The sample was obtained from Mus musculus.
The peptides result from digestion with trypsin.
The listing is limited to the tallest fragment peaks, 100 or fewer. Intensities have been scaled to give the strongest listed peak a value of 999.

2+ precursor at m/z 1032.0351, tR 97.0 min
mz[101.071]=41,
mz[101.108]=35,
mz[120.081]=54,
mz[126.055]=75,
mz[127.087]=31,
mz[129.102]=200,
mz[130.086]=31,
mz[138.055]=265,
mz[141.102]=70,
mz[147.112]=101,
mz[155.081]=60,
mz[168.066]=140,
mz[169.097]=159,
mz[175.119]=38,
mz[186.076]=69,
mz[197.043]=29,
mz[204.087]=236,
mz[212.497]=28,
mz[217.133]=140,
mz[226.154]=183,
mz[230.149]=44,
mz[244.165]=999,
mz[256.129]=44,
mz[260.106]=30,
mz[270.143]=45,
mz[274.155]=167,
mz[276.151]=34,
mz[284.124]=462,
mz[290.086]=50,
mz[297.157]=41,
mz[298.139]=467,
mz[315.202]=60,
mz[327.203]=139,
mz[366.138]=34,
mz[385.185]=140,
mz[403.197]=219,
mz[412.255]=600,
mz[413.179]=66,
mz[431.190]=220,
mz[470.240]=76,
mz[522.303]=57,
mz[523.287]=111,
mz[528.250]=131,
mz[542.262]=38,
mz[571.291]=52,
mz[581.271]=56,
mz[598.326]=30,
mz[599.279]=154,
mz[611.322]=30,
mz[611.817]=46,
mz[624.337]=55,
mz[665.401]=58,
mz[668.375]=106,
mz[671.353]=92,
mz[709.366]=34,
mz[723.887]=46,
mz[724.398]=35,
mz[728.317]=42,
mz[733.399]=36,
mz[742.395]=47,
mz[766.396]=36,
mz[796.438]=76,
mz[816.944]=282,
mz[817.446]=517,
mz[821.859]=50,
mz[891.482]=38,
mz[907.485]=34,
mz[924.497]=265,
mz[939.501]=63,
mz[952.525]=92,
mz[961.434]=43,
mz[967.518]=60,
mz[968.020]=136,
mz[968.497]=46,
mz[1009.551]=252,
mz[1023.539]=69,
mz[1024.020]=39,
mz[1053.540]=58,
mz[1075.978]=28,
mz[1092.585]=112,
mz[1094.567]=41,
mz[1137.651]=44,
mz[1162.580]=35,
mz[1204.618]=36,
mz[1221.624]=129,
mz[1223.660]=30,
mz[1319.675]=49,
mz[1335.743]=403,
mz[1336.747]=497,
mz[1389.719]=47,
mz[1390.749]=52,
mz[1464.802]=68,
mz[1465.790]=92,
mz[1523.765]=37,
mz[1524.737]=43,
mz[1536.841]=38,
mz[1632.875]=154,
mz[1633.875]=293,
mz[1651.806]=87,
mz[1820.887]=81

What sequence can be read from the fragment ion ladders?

For the precursor at m/z 1032.0351 in charge state 2+, the neutral mass is 2062.056 Da.

y series, C-terminal residue first, counted from water plus a proton (19.018):
y1 147.112: +128.094 = K
y2 244.165: +97.053 = P
y3 315.202: +71.037 = A
y4 412.255: +97.053 = P
y6 671.353: +259.098 = possibly C(+57.02) + V, or M + Q (order not shown)
y7 742.395: +71.042 = A
y9 952.525: +210.130 = possibly L/I + P (order not shown)
y10 1009.551: +57.026 = G
y11 1137.651: +128.100 = K
y13 1335.743: +198.092 = possibly P + T (order not shown)
y14 1464.802: +129.059 = E
y16 1632.875: +168.073 = possibly A + P (order not shown)
The whole peptide (MH+) lies 430.19 above the last y ion, matching a gap, not read here

b-ion series, N-terminus onward, starting at 1.007 (a proton):
b(n) 284.124: +283.117 = possibly P + W (order not shown)
b(n) 431.190: +147.066 = F
b(n) 528.250: +97.060 = P
b(n) 599.279: +71.029 = A
b(n) 728.317: +129.038 = E
b(n) 1523.765: +795.448 = a gap, not read here
b(n) 1651.806: +128.041 = Q

Across the two ladders, b 1523.765 to the complement of y 671.353: 131.05 = M

That gives [283.117 Da]FPAE[198.092 Da]KG[210.130 Da]AMQPAPK; these steps do not settle the rest.

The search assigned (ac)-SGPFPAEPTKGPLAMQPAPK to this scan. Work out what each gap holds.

- (ac)-SGP: calculated 283.117, observed 283.117
- PT: calculated 198.100, observed 198.092
- PL: calculated 210.137, observed 210.130
Calculated mass 2062.056 Da; observed 2062.056 Da.

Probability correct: 99%
Assignments: 101.071 imm. Q | 101.108 imm. K | 120.081 imm. F | 127.087 GP-28 internal | 129.102 y1-18 | 130.086 y1-17 | 141.102 PA-28 internal | 147.112 y1 | 155.081 GP internal | 169.097 PA internal | 226.154 y2-18 | 230.149 TK internal | 244.165 y2 | 256.129 a3 | 260.106 MQ internal | 284.124 b3 | 297.157 QPA internal | 298.139 PAE internal | 315.202 y3 | 327.203 PTK internal | 403.197 a4 | 412.255 y4 | 413.179 b4-18 | 431.190 b4 | 523.287 y5-17 | 528.250 b5 | 542.262 PFPAE internal | 571.291 a6 | 581.271 b6-18 | 599.279 b6 | 624.337 PAEPTK internal | 668.375 y13^2 | 671.353 y6 | 723.887 y14-18^2 | 728.317 b7 | 742.395 y7 | 816.944 y16^2 | 817.446 y16^2 13C | 952.525 y9 | 967.518 y19^2 | 968.020 y19^2 13C | 1009.551 y10 | 1023.539 precursor-17^2 | 1137.651 y11 | 1335.743 y13 | 1336.747 y13 13C | 1464.802 y14 | 1523.765 b15 | 1632.875 y16 | 1633.875 y16 13C | 1651.806 b16